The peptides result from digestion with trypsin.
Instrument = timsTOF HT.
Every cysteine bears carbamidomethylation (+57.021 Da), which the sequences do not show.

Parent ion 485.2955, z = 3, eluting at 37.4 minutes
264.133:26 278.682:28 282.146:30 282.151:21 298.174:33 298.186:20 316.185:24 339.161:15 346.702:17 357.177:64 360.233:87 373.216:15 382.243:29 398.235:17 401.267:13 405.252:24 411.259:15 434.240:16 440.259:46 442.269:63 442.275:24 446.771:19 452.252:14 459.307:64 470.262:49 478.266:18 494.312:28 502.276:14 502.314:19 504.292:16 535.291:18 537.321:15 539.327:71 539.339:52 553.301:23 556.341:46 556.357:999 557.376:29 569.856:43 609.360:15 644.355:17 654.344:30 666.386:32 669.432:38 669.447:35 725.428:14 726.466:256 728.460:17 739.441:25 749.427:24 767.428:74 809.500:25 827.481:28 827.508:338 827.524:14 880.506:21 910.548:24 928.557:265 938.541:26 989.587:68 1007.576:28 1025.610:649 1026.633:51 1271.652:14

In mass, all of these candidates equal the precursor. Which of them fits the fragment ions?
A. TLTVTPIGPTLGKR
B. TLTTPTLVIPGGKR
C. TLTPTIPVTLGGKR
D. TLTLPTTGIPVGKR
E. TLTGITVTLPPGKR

It is D, TLTLPTTGIPVGKR.

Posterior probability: 99%
Fragment ions:
ion	m/z
y5++	278.682
b3-H2O+	298.174
b3+	316.185
internal PTTG	357.177
y3+	360.233
internal PVGK	382.243
y8-H2O++	405.252
b4-H2O+	411.259
y4-NH3+	442.275
y4+	459.307
internal PTTGI	470.262
y5-NH3+	539.327
y5+	556.357
y11++	569.856
b6-H2O+	609.360
y6+	669.447
y7+	726.466
b8-H2O+	767.428
y8-H2O+	809.500
y8+	827.508
b9-H2O+	880.506
y9-H2O+	910.548
y9+	928.557
y10+	1025.610